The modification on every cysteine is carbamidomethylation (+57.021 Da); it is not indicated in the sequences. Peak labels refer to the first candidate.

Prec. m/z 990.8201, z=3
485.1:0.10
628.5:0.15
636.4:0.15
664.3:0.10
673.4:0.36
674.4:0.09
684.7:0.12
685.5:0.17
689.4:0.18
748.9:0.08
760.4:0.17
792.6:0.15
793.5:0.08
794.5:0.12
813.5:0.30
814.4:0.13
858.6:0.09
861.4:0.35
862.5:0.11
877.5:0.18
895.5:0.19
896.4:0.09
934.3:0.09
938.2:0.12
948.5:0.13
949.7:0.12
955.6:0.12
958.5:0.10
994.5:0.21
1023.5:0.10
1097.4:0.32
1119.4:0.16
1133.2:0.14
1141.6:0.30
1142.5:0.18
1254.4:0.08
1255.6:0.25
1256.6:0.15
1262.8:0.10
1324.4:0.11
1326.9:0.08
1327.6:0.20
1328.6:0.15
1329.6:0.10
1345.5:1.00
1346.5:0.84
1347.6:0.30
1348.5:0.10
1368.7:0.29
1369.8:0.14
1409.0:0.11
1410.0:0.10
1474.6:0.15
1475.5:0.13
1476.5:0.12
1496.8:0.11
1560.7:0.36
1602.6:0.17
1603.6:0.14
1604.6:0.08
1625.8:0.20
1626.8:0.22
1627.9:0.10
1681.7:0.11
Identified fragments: {"689.4": "y5", "760.4": "y6", "861.4": "y7", "1119.4": "y9", "1345.5": "y11", "673.4": "y11++", "1474.6": "y12", "1602.6": "y13", "858.6": "y14++", "636.4": "b6", "794.5": "b8", "895.5": "b9", "994.5": "b10", "1141.6": "b11", "1255.6": "b12", "628.5": "b12++", "1368.7": "b13", "684.7": "b13++", "1496.8": "b14", "748.9": "b14++", "1625.8": "b15", "813.5": "b15++", "1262.8": "b23++", "877.5": "b9-H2O", "1097.4": "b20-H2O++ or b20-NH3++", "862.5": "y7 isotope", "896.4": "b9 isotope", "1142.5": "b11 isotope", "1256.6": "b12 isotope", "1346.5": "y11 isotope", "1369.8": "b13 isotope", "1475.5": "y12 isotope", "1603.6": "y13 isotope", "1626.8": "b15 isotope"}
Sequence: R(+10)LLGADSATVFNIQEPEEETANQEYK(+8), probability 0.99
Theoretical neutral mass: 2969.4373 Da
Intensity explained: 67%
Backbone bonds with an ion: 14 of 25
Protein: Palladin (PALLD, Q8WX93)
Protein positions: 935-960
Order not fixed by the main ion series: R1-D6, S7-A8, P16-E17, N22-Q23, E24-K26

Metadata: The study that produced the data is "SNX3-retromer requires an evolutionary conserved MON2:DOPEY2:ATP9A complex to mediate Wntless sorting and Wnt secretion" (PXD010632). Material from Homo sapiens was analysed. Experimental condition: strain: RPE-1; material: cell lysate; extract: GFP nanotrap immunoprecipitation; silac channels: GFP (light), GFP-SNX3 (medium), GFP-SNX12 (heavy). Digest: trypsin. Precursors were fragmented using CID; instrument: LTQ Orbitrap Velos. Fragment tolerance: 0.5 m/z.